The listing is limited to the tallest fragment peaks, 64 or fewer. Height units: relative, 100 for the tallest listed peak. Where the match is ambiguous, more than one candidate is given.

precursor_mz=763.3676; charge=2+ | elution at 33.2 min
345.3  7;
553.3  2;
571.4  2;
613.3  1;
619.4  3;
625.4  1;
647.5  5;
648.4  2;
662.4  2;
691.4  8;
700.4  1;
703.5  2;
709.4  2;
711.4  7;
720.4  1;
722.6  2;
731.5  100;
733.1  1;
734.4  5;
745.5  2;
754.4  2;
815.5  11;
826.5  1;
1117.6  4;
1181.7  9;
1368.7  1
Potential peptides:
  (+229.16)-DPEEDGM(+15.99)MK(+229.16) (55%)
  (+229.16)-DPEEDGMM(+15.99)K(+229.16) (45%)
Too few site-determining ions to place the modification firmly.
Organism: Homo sapiens
Precursor neutral mass: 1524.721 Da
Assignments, assuming the first: {"y4": 711.4, "y5": 826.5, "y8": 1181.7, "b1": 345.3, "b3": 571.4, "b4": 700.4, "b5": 815.5, "b3-H2O": 553.3, "prec-H2O 2+": 754.4}

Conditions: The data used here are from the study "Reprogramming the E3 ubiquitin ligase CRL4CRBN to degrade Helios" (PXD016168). The sample was taken from Homo sapiens. Conditions of this sample: run type: fraction series; strain: Jurkat; material: cells; health: T-cell acute lymphoblastic leukemia cell line; time: 4 hours; tmt channels: vehicle (DMSO) x3, ALV1 1 µM, ALV2 1 µM; fraction: 21. Proteolysis: trypsin. Instrument: Orbitrap Fusion Lumos, CID. Fragment masses are of low resolution, good to about 0.5 m/z.